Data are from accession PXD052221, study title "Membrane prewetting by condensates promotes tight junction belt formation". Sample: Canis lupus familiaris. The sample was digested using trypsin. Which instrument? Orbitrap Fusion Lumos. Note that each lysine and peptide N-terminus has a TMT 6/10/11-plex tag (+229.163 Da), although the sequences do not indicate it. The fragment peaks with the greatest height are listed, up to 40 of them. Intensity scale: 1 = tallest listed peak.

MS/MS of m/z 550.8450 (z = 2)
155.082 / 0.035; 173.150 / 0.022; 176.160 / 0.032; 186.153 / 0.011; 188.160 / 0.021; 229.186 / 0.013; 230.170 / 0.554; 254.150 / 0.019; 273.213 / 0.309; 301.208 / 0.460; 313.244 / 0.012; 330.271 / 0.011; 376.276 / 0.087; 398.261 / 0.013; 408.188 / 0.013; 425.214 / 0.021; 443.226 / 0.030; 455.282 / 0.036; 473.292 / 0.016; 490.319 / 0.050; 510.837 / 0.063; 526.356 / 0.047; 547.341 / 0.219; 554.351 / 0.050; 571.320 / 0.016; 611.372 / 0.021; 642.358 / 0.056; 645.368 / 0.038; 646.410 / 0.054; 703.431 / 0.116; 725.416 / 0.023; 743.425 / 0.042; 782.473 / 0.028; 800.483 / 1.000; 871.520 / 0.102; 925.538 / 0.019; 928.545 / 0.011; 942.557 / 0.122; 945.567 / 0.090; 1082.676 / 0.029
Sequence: APGVGNK
Chance of being right: 99%
Chemical formula: C43[13C]8H87N11[15N]2O13 | Calculated mass: 1099.6755 Da | Precursor error: -0.1 ppm | Matched intensity: 80% | Backbone bonds with an ion: 6 of 6 | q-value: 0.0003 | Observed mass: 1099.675 Da | Residues the ladder does not order: none
Labelled peaks: 155.08 internal PG | 230.17 whole tag | 254.15 internal PGV | 273.21 a1 | 301.21 b1 | 376.28 y1 | 398.26 b2 | 425.21 internal PGVGN | 455.28 b3 | 473.29 y2-NH3 | 490.32 y2 | 526.36 a4 | 547.34 y3 | 554.35 b4 | 611.37 b5 | 646.41 y4 | 703.43 y5 | 725.42 b6 | 800.48 y6